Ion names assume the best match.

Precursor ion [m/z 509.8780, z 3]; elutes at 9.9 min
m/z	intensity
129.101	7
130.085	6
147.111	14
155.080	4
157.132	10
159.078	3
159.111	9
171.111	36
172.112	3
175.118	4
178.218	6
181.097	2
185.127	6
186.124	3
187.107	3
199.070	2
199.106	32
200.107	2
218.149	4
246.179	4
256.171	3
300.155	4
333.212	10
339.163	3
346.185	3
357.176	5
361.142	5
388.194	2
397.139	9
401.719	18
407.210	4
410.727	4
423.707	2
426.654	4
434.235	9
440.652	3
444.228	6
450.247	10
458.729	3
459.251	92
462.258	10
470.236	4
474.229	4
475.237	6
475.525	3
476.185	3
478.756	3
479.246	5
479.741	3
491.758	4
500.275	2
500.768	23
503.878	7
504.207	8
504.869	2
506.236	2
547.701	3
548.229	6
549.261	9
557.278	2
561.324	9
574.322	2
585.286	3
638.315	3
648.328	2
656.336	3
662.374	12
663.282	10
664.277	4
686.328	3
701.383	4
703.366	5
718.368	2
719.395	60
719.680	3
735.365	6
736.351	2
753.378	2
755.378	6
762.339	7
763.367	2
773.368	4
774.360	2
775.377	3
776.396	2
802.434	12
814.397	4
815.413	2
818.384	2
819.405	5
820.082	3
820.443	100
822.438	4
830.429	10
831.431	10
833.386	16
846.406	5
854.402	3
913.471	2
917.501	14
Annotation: none made
Peptide call: no reliable match
Precursor neutral mass: 1526.612 Da

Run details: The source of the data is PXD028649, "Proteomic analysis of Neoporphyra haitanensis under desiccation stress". The material is from Pyropia haitanensis. The sample: material: thalli; treatment: desiccation to 5% relative water content. Protein digestion was performed with trypsin. Measured on Orbitrap Fusion Lumos (HCD).